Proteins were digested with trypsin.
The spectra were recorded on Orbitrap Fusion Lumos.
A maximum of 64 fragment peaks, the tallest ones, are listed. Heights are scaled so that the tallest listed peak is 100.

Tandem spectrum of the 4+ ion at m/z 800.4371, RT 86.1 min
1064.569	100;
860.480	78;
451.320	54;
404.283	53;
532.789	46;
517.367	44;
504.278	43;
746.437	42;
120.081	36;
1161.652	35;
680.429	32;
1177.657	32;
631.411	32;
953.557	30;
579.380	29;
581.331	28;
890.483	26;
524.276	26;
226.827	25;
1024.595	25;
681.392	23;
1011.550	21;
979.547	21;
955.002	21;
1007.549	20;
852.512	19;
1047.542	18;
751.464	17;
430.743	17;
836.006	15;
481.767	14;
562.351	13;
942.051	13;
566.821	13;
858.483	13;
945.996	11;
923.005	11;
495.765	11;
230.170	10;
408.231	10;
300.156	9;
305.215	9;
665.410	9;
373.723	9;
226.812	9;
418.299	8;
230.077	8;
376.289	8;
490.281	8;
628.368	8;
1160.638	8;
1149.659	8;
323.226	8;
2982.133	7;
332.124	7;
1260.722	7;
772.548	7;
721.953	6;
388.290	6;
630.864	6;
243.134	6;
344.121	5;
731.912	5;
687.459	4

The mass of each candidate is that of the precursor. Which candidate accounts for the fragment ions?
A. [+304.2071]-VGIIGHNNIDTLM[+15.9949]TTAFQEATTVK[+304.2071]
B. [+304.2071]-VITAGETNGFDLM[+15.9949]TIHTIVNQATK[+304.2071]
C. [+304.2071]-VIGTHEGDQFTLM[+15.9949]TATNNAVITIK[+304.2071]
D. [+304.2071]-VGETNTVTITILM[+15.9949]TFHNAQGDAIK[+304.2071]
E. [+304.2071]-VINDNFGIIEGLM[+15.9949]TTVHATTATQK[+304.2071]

Result: E, [+304.2071]-VINDNFGIIEGLM[+15.9949]TTVHATTATQK[+304.2071]. Counting the matched b and y ions gives 3 for A, 4 for B, 4 for C, 2 for D and 24 for E.

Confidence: 0.99
Peaks accounted for:
mz,ion
120.08,F immonium
230.08,ND internal
243.13,IE internal
300.16,IEG internal
305.22,cleaved tag
344.12,NDN internal
376.29,a1
404.28,b1
451.32,y1
517.37,b2
562.35,y2-17
579.38,y2
581.33,y8(2+)
630.86,y9(2+)
631.41,b3
680.43,y3
681.39,y10(2+)
731.91,y11(2+)
746.44,b4
751.46,y4
852.51,y5
858.48,y14-64(2+)
860.48,b5
890.48,y14(2+)
923.01,y15-64(2+)
946.00,y15-18(2+)
953.56,y6
955.00,y15(2+)
979.55,y16-64(2+)
1007.55,b6
1011.55,y16(2+)
1024.60,y7
1047.54,b7-17
1064.57,b7
1149.66,a8
1160.64,b8-17
1161.65,y8
1177.66,b8
1260.72,y9